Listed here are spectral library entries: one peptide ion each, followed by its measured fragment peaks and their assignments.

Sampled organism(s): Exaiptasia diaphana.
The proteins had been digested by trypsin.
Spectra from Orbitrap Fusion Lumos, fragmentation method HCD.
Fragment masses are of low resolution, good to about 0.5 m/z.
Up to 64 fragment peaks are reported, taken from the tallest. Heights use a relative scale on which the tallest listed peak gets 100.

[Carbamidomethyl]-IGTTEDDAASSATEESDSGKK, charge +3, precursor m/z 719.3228
129.1 28
130.0 14
143.1 100 a1+
147.1 17 y1+
228.1 22 b2+
419.2 14 y4+
490.7 13 y9++
526.3 16 y10++
561.3 13
573.2 19
583.3 13
590.3 12
597.1 13
605.0 12
613.2 14 y12++
620.1 18
621.2 29 y6+
622.4 12
629.2 18
637.0 14
649.7 17
655.3 38
656.2 24
660.1 14
661.1 14
665.1 12
666.2 14
670.5 15
672.2 13
684.3 15 y14++
687.3 16
688.1 18
697.5 13
701.2 28
702.2 30
710.5 25
711.6 13
716.0 13
721.3 13
741.7 14 y15++
750.3 28 y7+
751.2 13 y7+ M+1
789.2 25 b7+
790.3 13 b7+ M+1
860.3 24 b8+
861.3 14
863.7 16 y17++
879.3 32 y8+
880.3 13 y8+ M+1
914.5 16 y18++
931.3 13 b9+
956.2 14
980.3 46 y9+
981.3 19 y9+ M+1
982.3 14
984.5 16
993.5 39 y20++
994.6 21
1051.3 25 y10+
1052.3 14 y10+ M+1
1138.4 22 y11+
1139.4 15 y11+ M+1
1225.5 34 y12+
1226.5 18 y12+ M+1
P(correct): 85%

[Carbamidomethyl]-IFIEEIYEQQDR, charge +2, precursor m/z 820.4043
120.1 31 Imm-F
129.1 39
130.1 15
136.0 31 Imm-Y
143.1 100 a1+
147.1 19
159.0 16
167.0 13
171.1 14 b1+
175.1 31 y1+
183.1 13
185.1 19
186.1 13
187.1 16
199.1 12
200.1 12
201.1 17
213.1 15
233.1 11
242.2 15
243.1 12
244.1 18
245.1 18
258.1 13
261.1 12
273.1 11
284.1 16
290.1 80 y2+ or a2+
291.1 10
318.1 52 b2+
319.1 12
341.1 11
372.2 14
431.1 17 b3+
432.2 12
546.2 15 y4+
560.2 13 b4+
643.3 13
645.1 11
675.2 18 y5+
689.3 17 b5+
706.3 12
763.3 10
792.4 11
802.3 14 b6+
803.3 11
806.3 11
812.2 11
838.3 37 y6+
839.3 19 y6+ M+1
868.4 13
919.4 12
951.3 26 y7+
952.3 11 y7+ M+1
964.5 16
967.3 14
1051.4 24
1052.4 14
1080.4 34 y8+
1081.3 19 y8+ M+1
1209.4 45 y9+
1210.4 29 y9+ M+1
1322.4 36 y10+
1323.5 24 y10+ M+1
P(correct): 90%

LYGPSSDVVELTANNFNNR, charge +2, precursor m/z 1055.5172
136.0 16 Imm-Y
155.0 7
175.1 11 y1+
185.1 6
242.1 12
249.0 14 a2+
272.1 6 y2-NH3+
277.1 8 b2+
289.1 8 y2+
302.1 6
311.1 6
369.0 8
387.1 25
403.1 11 y3+ or a4+
408.1 7
426.1 11
444.1 21
458.1 7
486.2 12
507.1 7
515.2 9
525.2 11
543.2 12
550.2 13 y4+
585.2 8
589.2 7
607.2 8
614.2 6
624.2 8
642.2 8
664.2 16 y5+
665.1 7 y5+ M+1
706.2 6
720.2 8 b7+
761.2 6 y6-NH3+
771.2 8
778.3 26 y6+
779.3 9 y6+ M+1
819.2 7 b8+
849.3 56 y7+
850.3 16 y7+ M+1
857.3 9
880.3 9
884.4 7
889.1 9 y16++
908.6 6
933.3 9 y8-NH3+
950.3 100 y8+
951.3 29 y8+ M+1
1046.4 11
1047.3 10
1053.4 9
1063.4 76 y9+
1064.4 30 y9+ M+1
1174.4 9 y10-H2O+
1175.4 13 y10-NH3+
1192.4 100 y10+
1193.4 42 y10+ M+1
1194.3 7
1291.5 62 y11+
1292.5 33 y11+ M+1
1390.5 17 y12+
1391.5 9 y12+ M+1
1505.5 8 y13+
P(correct): 99%